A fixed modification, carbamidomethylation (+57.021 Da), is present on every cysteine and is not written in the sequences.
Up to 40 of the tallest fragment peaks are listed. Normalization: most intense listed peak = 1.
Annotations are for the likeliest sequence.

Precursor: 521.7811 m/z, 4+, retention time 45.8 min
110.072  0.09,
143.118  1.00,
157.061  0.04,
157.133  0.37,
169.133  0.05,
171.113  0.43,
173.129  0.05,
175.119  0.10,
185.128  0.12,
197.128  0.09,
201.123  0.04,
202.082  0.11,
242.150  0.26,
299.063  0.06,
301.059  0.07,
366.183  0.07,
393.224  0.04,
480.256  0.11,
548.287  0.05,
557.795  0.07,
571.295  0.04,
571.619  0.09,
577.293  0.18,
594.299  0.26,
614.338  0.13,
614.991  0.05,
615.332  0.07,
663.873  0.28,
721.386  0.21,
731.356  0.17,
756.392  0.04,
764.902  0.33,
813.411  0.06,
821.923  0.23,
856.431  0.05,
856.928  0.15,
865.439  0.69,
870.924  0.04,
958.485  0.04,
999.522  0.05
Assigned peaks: y1 175.119 | y3 393.224 | y4 480.256 | y5 594.299 | y6 731.356 | y6(2+) 366.183 | y8 958.485 | y9(2+) 557.795 | y10(2+) 614.338 | y11(2+) 663.873 | y12(2+) 721.386 | y13(2+) 764.902 | y14(2+) 821.923 | y14(3+) 548.287 | y15(2+) 865.439 | y15(3+) 577.293 | y16(3+) 614.991 | b2 171.113 | b3 242.150 | y13-17(2+) 756.392 | y15-18(2+) 856.431 | y15-17(2+) 856.928 | a2 143.118 | internal-LA-28 157.133 | internal-LS-28 173.129 | internal-LA 185.128 | internal-LS 201.123 | internal-SN 202.082 | Imm-H 110.072
Assignment: GLALSNSDVIRQVHNSFAR (firm)
PTMs: none
Molecular formula: C89H146N30O28
Monoisotopic mass: 2083.0923 Da
Matched intensity: 90%
Source protein: Ubiquitin carboxyl-terminal hydrolase isozyme L5 (UCHL5, Q9Y5K5)
Species: Homo sapiens
Order not shown by the fragments: G1-L2, Q12-V13, F17-A18

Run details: Sample source (organism): Homo sapiens. Proteins were cut into peptides with trypsin. MS2 fragmentation method: HCD.